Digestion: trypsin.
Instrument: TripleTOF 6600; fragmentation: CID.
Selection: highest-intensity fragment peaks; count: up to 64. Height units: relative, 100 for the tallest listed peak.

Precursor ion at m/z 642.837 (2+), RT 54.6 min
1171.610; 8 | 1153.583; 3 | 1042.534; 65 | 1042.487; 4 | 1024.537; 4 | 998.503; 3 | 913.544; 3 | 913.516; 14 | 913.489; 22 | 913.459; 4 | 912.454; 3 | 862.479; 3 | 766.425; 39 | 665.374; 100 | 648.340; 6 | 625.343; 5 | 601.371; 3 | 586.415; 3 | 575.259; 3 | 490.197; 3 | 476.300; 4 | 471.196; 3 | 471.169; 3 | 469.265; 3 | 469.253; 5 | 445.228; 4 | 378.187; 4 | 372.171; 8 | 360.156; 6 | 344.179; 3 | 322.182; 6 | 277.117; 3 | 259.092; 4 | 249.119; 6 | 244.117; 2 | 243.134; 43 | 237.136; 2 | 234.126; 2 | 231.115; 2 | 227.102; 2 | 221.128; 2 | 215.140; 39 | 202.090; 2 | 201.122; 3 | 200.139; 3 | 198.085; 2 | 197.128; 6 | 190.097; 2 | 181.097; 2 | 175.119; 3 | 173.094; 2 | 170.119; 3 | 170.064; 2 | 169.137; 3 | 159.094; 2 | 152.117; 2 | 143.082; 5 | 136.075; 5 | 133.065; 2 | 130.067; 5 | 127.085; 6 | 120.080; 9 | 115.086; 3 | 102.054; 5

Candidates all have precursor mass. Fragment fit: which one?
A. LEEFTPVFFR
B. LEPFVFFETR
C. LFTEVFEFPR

LEEFTPVFFR, labeled A. Ion types: b and y; matched: 9 for A, 3 for B and 1 for C.

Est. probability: 0.99
Annotation: 102.054 (imm. E); 120.080 (imm. F); 175.119 (y1); 197.128 (internal-PV); 215.140 (a2); 243.134 (b2); 259.092 (internal-EE); 277.117 (internal-EF); 322.182 (y2); 344.179 (a3); 372.171 (b3); 469.253 (y3); 648.340 (y5-NH3); 665.374 (y5); 766.425 (y6); 913.489 (y7); 1024.537 (y8-H2O); 1042.534 (y8); 1153.583 (y9-H2O)